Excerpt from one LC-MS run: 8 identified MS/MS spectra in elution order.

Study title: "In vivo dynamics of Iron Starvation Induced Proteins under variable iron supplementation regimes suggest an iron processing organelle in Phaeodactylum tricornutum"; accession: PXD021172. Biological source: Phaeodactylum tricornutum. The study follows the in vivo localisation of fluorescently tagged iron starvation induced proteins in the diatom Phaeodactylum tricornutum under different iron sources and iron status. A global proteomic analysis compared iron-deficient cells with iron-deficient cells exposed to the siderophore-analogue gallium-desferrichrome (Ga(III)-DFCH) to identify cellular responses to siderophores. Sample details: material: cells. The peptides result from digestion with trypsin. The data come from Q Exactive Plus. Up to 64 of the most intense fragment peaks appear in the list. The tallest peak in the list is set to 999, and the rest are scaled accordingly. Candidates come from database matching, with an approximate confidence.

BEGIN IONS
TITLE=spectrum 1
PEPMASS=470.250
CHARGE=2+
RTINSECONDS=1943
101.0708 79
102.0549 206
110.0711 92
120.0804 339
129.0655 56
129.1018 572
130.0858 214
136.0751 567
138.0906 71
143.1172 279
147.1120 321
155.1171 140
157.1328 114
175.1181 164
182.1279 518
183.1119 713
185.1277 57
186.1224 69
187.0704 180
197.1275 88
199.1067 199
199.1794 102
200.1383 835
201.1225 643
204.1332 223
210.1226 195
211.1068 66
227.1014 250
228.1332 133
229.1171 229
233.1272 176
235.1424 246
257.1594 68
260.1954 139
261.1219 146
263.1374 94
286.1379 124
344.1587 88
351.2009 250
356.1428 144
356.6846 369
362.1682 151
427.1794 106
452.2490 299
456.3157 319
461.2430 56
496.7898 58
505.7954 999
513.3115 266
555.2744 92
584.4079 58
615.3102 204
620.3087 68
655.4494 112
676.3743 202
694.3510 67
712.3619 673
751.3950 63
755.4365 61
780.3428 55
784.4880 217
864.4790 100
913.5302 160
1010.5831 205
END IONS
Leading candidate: QVPYTFGK [high, 99%]
Cleavages seen: 6 of 7
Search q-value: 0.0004
Taxon: Phaeodactylum tricornutum
Order not shown by the fragments: Q1-V2
Peak labels:
101.0708	a1
120.0804	immonium F
129.1018	y1-H2O
130.0858	y1-NH3
136.0751	immonium Y
147.1120	y1
186.1224	y2-H2O
200.1383	a2
204.1332	y2
210.1226	b2-H2O
211.1068	b2-NH3
228.1332	b2
344.1587	internal PYT-H2O
351.2009	y3
356.6846	y6(2+)
362.1682	internal PYT
452.2490	y4
461.2430	parent-H2O(2+)
615.3102	y5
694.3510	y6-H2O
712.3619	y6
Further peaks fit a co-eluting peptide: VEGLPEEAKPVLK (3+), giving b2 229.1171, y2 260.1954, b3 286.1379, y4 456.3157, y5 584.4079, y6 655.4494, y7 784.4880, y8 913.5302, y9 1010.5831

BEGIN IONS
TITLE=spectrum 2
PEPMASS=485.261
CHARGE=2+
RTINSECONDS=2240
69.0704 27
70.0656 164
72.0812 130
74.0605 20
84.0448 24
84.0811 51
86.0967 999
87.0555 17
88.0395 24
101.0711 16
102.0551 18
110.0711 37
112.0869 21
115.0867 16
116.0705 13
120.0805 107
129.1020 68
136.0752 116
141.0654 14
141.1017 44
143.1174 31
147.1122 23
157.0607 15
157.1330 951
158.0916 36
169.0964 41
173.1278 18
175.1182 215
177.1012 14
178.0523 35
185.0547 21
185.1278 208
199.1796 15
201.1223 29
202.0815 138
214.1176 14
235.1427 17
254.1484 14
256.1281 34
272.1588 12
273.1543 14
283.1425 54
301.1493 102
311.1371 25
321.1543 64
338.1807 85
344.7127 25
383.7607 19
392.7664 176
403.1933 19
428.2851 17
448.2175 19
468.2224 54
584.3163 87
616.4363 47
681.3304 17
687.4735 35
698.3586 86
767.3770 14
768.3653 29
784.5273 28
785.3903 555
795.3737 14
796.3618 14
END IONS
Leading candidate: AISNVFYR [high, 99%]
Cleavages seen: 5 of 7
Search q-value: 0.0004
Taxon: Phaeodactylum tricornutum
Order not shown by the fragments: A1-I2, V5-F6
Peak labels:
72.0812	immonium V
86.0967	immonium L/I
87.0555	immonium N
112.0869	immonium R-NH3
120.0805	immonium F
136.0752	immonium Y
157.1330	a2
158.0916	y1-NH3
173.1278	internal IS-CO
175.1182	y1
185.1278	b2
201.1223	internal IS
202.0815	internal SN
214.1176	internal NV
254.1484	b3-H2O
272.1588	b3
283.1425	internal FY-CO
301.1493	internal SNV
311.1371	internal FY
321.1543	y2-NH3
338.1807	y2
448.2175	internal SNVF
468.2224	y3-NH3
584.3163	y4
681.3304	y5-NH3
698.3586	y5
767.3770	y6-H2O
768.3653	y6-NH3
785.3903	y6

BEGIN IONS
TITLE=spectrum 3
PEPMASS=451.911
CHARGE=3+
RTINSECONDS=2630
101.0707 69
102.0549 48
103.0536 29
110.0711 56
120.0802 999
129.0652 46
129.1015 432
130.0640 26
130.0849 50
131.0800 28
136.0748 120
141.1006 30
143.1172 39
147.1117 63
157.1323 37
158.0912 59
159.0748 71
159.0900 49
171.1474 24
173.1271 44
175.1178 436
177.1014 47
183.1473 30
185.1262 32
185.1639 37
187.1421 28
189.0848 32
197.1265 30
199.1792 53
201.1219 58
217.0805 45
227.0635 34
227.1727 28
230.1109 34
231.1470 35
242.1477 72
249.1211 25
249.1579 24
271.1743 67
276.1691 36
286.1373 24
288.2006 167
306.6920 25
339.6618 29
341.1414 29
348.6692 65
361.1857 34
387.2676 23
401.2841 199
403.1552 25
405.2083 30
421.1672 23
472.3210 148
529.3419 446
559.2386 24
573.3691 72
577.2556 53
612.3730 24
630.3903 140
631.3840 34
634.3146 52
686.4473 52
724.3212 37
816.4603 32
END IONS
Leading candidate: FKEDGFTGALLR [high, 98%]
Cleavages seen: 9 of 11
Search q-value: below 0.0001
Taxon: Phaeodactylum tricornutum
Order not shown by the fragments: F1-K2, D4-G5
Peak labels:
101.0707	internal GA-CO
102.0549	immonium E
120.0802	immonium F
129.0652	internal GA
131.0800	internal TG-CO
157.1323	internal AL-CO
158.0912	y1-NH3
159.0748	internal TG
175.1178	y1
185.1262	internal AL
199.1792	internal LL-CO
227.1727	internal LL
230.1109	internal TGA
242.1477	internal GAL
249.1211	internal FT
271.1743	y2-NH3
276.1691	b2
288.2006	y2
306.6920	y6-H2O(2+)
401.2841	y3
405.2083	b3
421.1672	internal DGFT
472.3210	y4
529.3419	y5
577.2556	b5
612.3730	y6-H2O
630.3903	y6
724.3212	b6
816.4603	y8-H2O

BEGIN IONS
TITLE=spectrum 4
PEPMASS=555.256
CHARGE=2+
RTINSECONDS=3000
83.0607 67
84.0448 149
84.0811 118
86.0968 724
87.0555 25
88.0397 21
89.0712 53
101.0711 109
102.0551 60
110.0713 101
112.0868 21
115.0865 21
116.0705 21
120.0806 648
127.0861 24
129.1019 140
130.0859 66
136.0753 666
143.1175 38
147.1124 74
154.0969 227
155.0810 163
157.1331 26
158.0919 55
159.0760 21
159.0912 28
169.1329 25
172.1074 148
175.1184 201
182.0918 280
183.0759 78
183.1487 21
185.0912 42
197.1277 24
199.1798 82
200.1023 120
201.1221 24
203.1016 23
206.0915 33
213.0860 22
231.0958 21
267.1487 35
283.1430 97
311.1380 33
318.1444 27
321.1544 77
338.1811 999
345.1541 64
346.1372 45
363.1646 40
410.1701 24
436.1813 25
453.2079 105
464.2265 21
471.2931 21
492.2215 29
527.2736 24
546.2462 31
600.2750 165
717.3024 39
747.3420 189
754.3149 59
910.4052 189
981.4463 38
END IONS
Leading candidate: QAYFFDYR [high, 99%]
Cleavages seen: 7 of 7
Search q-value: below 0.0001
Taxon: Phaeodactylum tricornutum
Order not shown by the fragments: none
Peak labels:
84.0448	immonium Q-NH3
88.0397	immonium D
101.0711	a1
112.0868	immonium R-NH3
120.0806	immonium F
136.0753	immonium Y
158.0919	y1-NH3
172.1074	a2
175.1184	y1
182.0918	b2-H2O
183.0759	b2-NH3
200.1023	b2
283.1430	internal YF-CO
311.1380	internal YF
321.1544	y2-NH3
338.1811	y2
345.1541	b3-H2O
346.1372	b3-NH3
363.1646	b3
410.1701	internal FFD
436.1813	y3-NH3
453.2079	y3
492.2215	b4-H2O
546.2462	parent-H2O(2+)
600.2750	y4
747.3420	y5
754.3149	b6-H2O
910.4052	y6
981.4463	y7

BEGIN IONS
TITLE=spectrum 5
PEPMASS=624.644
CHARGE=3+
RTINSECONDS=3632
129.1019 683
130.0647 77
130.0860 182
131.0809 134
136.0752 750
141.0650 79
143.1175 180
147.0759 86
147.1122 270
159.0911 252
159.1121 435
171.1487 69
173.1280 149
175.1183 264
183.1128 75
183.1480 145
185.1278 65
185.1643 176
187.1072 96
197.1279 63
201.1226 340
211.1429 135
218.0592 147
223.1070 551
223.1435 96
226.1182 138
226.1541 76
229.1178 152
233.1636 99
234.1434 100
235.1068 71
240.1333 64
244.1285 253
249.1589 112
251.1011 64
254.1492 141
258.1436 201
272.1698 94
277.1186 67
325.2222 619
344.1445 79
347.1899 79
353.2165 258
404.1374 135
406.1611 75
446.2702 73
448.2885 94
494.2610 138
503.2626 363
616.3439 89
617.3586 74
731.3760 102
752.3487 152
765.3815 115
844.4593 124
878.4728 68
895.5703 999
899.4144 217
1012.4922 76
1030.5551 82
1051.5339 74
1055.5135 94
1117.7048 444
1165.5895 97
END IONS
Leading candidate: SVSEKDLTLFEEFAEK [fairly high, 90%]
Cleavages seen: 7 of 15
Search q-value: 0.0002
Taxon: Phaeodactylum tricornutum
Order not shown by the fragments: S1-V2, S3-T8, A14-E15
Peak labels:
129.1019	y1-H2O
130.0860	y1-NH3
147.1122	y1
159.1121	a2
187.1072	b2
258.1436	y2-H2O
347.1899	y3
494.2610	y4
752.3487	y6
899.4144	y7
1012.4922	y8

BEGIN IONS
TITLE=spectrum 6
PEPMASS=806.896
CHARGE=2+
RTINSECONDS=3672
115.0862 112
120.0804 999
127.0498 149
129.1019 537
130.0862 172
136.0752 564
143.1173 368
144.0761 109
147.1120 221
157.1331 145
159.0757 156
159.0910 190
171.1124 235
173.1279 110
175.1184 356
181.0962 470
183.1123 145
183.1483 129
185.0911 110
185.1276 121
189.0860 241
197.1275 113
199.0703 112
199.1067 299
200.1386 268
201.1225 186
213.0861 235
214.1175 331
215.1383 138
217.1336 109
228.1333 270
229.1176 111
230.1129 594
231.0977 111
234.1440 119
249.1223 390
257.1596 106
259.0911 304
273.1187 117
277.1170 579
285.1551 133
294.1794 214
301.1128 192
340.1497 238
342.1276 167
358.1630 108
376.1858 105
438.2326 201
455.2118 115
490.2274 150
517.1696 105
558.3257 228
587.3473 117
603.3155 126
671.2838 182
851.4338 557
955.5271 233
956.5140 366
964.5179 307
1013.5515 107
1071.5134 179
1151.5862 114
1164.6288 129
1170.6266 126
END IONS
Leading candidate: EEVALDANSFVFGSK [fairly high, 90%]
Cleavages seen: 6 of 14
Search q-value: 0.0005
Taxon: Phaeodactylum tricornutum
Order not shown by the fragments: A4-L5, D6-V11, F12-G13
Peak labels:
120.0804	immonium F
129.1019	y1-H2O
130.0862	y1-NH3
147.1120	y1
231.0977	a2
234.1440	y2
259.0911	b2
340.1497	b3-H2O
358.1630	b3
438.2326	y4
1071.5134	y10

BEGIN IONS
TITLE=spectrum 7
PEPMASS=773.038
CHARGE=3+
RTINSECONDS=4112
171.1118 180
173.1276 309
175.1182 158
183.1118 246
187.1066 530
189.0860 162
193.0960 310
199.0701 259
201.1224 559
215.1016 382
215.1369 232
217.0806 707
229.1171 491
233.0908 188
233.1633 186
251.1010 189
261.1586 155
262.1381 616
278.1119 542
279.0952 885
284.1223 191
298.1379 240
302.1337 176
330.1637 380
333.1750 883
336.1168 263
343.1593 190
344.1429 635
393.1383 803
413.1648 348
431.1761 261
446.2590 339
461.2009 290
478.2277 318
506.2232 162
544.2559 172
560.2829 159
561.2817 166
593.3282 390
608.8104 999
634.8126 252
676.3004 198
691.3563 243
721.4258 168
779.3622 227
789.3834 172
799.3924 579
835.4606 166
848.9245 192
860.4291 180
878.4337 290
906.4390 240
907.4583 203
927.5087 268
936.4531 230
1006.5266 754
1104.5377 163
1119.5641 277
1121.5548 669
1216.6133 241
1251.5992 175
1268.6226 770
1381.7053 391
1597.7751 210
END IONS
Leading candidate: GGYDLDVSELFDGNNKFIADK [high, 99%]
Cleavages seen: 15 of 20
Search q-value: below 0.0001
Order not shown by the fragments: G1-Y3, S8-E9, G13-N14, D20-K21
Peak labels:
187.1066	internal VS
189.0860	internal SE-CO
199.0701	internal SE-H2O
201.1224	internal DL-CO
215.1016	internal DV
217.0806	internal SE
229.1171	internal DL
233.1633	internal LF-CO
251.1010	internal YD-CO
261.1586	internal LF
262.1381	y2
278.1119	b3
279.0952	internal YD
284.1223	internal DVS-H2O
302.1337	internal DVS
330.1637	internal SEL
333.1750	y3
336.1168	internal GYD
344.1429	internal DLD
393.1383	b4
431.1761	internal DVSE
446.2590	y4
478.2277	a5
506.2232	b5
561.2817	y10(2+)
593.3282	y5
634.8126	y11(2+)
691.3563	y12(2+)
721.4258	y6
799.3924	y14(2+)
835.4606	y7
848.9245	y15(2+)
906.4390	y16(2+)
1006.5266	y9
1121.5548	y10
1251.5992	y11-NH3
1268.6226	y11
1381.7053	y12
1597.7751	y14

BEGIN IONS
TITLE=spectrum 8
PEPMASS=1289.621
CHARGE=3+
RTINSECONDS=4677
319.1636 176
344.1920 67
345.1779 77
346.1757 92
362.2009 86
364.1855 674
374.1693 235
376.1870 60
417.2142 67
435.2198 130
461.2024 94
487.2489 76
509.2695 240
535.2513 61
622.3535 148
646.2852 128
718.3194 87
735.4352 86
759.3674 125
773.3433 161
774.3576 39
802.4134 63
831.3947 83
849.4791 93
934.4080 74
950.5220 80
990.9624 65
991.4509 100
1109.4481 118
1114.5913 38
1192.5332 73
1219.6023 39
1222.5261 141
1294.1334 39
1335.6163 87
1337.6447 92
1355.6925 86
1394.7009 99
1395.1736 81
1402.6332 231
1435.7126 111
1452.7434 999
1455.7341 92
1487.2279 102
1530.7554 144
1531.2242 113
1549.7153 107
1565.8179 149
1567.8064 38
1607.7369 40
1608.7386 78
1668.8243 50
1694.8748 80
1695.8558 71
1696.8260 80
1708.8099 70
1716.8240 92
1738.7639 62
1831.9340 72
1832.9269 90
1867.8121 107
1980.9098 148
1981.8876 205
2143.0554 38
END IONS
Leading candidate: SLYAPFESGQLSGSSDVYFHEIPGGQYTNLLFQSK [fairly high, 90%]
Cleavages seen: 15 of 34
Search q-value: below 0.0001
Taxon: Phaeodactylum tricornutum
Order not shown by the fragments: S1-Y3, P5-S12, S14-F19, G24-Y27, Q33-K35
Peak labels:
344.1920	y3-H2O
345.1779	y3-NH3
346.1757	b3-H2O
362.2009	y3
364.1855	b3
374.1693	internal PFE
417.2142	b4-H2O
435.2198	b4
461.2024	internal PFES
509.2695	y4
622.3535	y5
646.2852	internal PFESGQ
735.4352	y6
849.4791	y7
950.5220	y8
1294.1334	y23(2+)
1337.6447	b13
1355.6925	y12
1435.7126	y13-NH3
1452.7434	y13
1565.8179	y14
1608.7386	b16-H2O
1694.8748	y15
1716.8240	y31(2+)
1831.9340	y16
1832.9269	y16 13C